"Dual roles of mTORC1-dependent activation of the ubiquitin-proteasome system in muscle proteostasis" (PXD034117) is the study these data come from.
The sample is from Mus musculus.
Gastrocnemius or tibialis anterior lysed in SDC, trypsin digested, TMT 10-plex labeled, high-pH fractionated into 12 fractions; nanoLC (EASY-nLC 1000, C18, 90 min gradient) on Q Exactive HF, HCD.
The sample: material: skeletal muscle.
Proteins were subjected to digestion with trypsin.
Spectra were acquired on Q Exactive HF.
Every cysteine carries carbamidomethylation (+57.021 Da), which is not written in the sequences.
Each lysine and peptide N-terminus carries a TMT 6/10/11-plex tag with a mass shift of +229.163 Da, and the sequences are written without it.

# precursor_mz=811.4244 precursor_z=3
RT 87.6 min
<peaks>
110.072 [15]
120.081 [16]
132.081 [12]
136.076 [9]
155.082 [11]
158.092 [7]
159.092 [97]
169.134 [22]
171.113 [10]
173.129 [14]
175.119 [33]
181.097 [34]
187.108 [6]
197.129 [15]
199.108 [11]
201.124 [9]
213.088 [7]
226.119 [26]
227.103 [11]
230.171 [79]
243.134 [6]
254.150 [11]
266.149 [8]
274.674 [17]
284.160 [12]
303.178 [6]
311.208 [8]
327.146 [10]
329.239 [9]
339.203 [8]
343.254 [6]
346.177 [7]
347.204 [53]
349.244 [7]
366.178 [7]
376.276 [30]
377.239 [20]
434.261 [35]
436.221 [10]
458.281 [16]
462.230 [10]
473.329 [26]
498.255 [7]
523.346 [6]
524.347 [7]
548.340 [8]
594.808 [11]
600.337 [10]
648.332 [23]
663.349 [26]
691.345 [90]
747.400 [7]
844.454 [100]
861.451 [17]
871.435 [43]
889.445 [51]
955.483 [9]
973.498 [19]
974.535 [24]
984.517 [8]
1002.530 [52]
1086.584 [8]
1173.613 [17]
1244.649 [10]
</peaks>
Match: FGPCPTLWASLEPVSVDTAR, probability 99%
Mods: only the fixed ones
Precursor mass error: +4.3 ppm
Share of listed intensity explained: 79%
Cleavages seen: 15 of 19
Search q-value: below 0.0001
Precursor neutral mass: 2431.251 Da
Stretches of unproven order: P3-C4, P5-T6, S15-V16, T18-A19
Annotated peaks: {"imm F": 120.081, "int GP": 155.082, "y1-NH3": 158.092, "imm W": 159.092, "int PV-CO": 169.134, "int PT-CO": 171.113, "int SL-CO": 173.129, "y1": 175.119, "int PT-H2O": 181.097, "int VS": 187.108, "int PV": 197.129, "int PT": 199.108, "int SL": 201.124, "int EP": 227.103, "tag ion": 230.171, "int LE": 243.134, "int PVS-H2O": 266.149, "int PVS": 284.160, "y3": 347.204, "a1": 349.244, "b1": 377.239, "b2": 434.261, "y4": 462.230, "int PVSVD": 498.255, "y6": 648.332, "a4": 663.349, "b4": 691.345, "y7": 747.400, "y8": 844.454, "a6": 861.451, "b6-H2O": 871.435, "b6": 889.445, "y9-H2O": 955.483, "y9": 973.498, "a7": 974.535, "b7-H2O": 984.517, "b7": 1002.530, "y10": 1086.584, "y11": 1173.613, "y12": 1244.649}